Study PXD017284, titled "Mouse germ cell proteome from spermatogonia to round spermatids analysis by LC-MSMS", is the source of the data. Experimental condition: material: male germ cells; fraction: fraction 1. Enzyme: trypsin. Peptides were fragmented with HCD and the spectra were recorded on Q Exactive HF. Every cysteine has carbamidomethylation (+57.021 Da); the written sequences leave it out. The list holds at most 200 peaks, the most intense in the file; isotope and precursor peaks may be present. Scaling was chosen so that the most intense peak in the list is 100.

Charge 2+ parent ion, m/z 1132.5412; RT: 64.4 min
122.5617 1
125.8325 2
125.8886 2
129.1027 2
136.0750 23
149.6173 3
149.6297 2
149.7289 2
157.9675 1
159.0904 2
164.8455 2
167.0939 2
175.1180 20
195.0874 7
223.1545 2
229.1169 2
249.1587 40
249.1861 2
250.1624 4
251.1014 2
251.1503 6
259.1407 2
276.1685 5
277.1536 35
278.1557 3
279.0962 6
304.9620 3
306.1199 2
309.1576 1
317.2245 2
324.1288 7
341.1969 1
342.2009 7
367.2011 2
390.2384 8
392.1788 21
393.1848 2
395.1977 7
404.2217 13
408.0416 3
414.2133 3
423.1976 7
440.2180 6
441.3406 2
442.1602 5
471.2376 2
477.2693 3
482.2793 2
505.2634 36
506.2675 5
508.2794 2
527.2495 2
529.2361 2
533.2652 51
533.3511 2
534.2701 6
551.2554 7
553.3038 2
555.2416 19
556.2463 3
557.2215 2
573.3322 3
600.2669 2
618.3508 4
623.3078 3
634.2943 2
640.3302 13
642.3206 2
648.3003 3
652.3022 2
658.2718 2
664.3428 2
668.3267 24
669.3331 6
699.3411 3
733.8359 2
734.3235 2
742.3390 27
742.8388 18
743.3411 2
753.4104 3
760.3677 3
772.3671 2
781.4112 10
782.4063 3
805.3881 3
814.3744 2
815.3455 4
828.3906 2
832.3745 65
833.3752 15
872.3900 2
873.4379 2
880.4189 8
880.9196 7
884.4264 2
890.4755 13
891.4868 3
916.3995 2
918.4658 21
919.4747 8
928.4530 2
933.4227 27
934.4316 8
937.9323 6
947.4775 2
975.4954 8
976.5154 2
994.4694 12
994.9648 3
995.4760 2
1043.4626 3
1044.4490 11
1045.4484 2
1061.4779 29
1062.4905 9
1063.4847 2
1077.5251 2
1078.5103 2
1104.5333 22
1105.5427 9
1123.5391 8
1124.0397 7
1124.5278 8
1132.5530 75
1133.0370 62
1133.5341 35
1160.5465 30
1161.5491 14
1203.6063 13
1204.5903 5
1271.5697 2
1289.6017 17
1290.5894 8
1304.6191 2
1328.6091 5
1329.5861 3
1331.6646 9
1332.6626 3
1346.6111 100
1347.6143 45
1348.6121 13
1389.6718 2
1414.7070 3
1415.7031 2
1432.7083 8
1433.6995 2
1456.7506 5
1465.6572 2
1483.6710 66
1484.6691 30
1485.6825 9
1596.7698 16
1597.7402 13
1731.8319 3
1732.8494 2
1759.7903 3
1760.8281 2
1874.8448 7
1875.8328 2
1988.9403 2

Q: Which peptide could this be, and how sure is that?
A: YILDYLHGEVQTPSDEQTR
Est. probability: 99%
Close rivals: none

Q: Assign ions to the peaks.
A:
y1+ 175.1180
y2+ 276.1685
y3+ 404.2217
y4+ 533.2652
y5+ 648.3003
y7+ 832.3745
y8+ 933.4227
y9+ 1061.4779
y10+ 1160.5465
y11+ 1289.6017
y12+ 1346.6111
y13+ 1483.6710
y13++ 742.3390
y14+ 1596.7698
y15+ 1759.7903
y15++ 880.4189
y16+ 1874.8448
y16++ 937.9323
y17++ 994.4694
b2+ 277.1536
b3+ 390.2384
b4+ 505.2634
b5+ 668.3267
b6+ 781.4112
b7+ 918.4658
b8+ 975.4954
b9+ 1104.5333
b10+ 1203.6063
b11+ 1331.6646
b12+ 1432.7083
b15+ 1731.8319
b17+ 1988.9403
y7-H2O+ 814.3744
y7-NH3+ 815.3455
y8-NH3+ 916.3995
y9-H2O+ 1043.4626
y9-NH3+ 1044.4490
y11-H2O+ 1271.5697
y12-H2O+ 1328.6091
y12-NH3+ 1329.5861
y13-H2O+ 1465.6572
y13-NH3++ 733.8359
b2-H2O+ 259.1407
b12-H2O+ 1414.7070
a2+ 249.1587
a4+ 477.2693
a5+ 640.3302
a6+ 753.4104
a7+ 890.4755
precursor-H2O++ 1123.5391
internal-HG-CO 167.0939
internal-HG 195.0874
internal-LH-CO 223.1545
internal-LD 229.1169
internal-DY-CO 251.1014
internal-LH 251.1503
internal-DY 279.0962
internal-HGE-H2O 306.1199
internal-HGE 324.1288
internal-ILD 342.2009
internal-LDY 392.1788
internal-YLH 414.2133
internal-HGEV 423.1976
internal-DYLH 529.2361
internal-PSDEQ 557.2215
Y immonium 136.0750
a2+ isotope 250.1624
b2+ isotope 278.1557
internal-LDY isotope 393.1848
b4+ isotope 506.2675
y4+ isotope 534.2701
b5+ isotope 669.3331
y13++ isotope 742.8388
y13++ 2nd isotope 743.3411
y7+ isotope 833.3752
y15++ isotope 880.9196
a7+ isotope 891.4868
b7+ isotope 919.4747
y8+ isotope 934.4316
y17++ isotope 994.9648
y9-NH3+ isotope 1045.4484
y9+ isotope 1062.4905
y9+ 2nd isotope 1063.4847
b9+ isotope 1105.5427
precursor-H2O++ isotope 1124.0397
y10+ isotope 1161.5491
b11+ isotope 1332.6626
y12+ isotope 1347.6143
y12+ 2nd isotope 1348.6121
b12-H2O+ isotope 1415.7031
b12+ isotope 1433.6995
y13+ isotope 1484.6691
y13+ 2nd isotope 1485.6825
b15+ isotope 1732.8494
y16+ isotope 1875.8328

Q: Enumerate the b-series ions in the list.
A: b2, b3, b4, b5, b6, b7, b8, b9, b10, b11, b12, b15 and b17.

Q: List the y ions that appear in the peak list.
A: y1, y2, y3, y4, y5, y7, y8, y9, y10, y11, y12, y13, y14, y15, y16 and y17.